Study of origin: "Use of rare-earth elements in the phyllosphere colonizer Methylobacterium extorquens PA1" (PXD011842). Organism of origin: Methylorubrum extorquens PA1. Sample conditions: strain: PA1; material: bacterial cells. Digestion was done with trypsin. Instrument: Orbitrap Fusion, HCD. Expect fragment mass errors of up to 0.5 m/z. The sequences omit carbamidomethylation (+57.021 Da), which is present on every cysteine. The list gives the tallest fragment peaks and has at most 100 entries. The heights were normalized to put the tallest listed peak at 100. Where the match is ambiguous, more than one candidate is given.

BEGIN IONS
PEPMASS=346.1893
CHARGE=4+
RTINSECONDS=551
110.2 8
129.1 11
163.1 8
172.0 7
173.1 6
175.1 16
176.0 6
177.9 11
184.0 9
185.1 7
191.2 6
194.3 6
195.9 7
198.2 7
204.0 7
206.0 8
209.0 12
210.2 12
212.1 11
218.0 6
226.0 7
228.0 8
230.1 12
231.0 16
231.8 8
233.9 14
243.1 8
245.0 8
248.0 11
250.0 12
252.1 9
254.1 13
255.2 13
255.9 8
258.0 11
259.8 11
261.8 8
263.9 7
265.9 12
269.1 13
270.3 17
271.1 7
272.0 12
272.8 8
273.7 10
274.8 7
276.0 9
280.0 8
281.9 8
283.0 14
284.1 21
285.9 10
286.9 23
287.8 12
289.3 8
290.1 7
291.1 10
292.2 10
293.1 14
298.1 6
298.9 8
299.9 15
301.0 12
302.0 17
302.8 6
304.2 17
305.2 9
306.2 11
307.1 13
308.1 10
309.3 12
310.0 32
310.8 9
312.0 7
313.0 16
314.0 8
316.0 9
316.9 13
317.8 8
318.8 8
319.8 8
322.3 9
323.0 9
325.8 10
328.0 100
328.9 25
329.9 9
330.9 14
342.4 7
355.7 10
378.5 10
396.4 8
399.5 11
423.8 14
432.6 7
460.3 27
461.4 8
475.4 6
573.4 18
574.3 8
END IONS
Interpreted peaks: 175.1: y1, 304.2: y2, 460.3: y4, 573.4: y5, 355.7: y6 2+, 243.1: b2, 328.0: b6-H2O 2+, 110.2: imm. H, 461.4: y4 M+1, 574.3: y5 M+1
Best candidate: NKKM[Oxidation]PGHLGVER (confidence 95%)
Modifications: oxidation on M4 | Monoisotopic mass: 1380.7296 Da | Matched intensity: 19% | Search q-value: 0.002 | Protein: Large ribosomal subunit protein uL3 (rplC, A9W4Q1)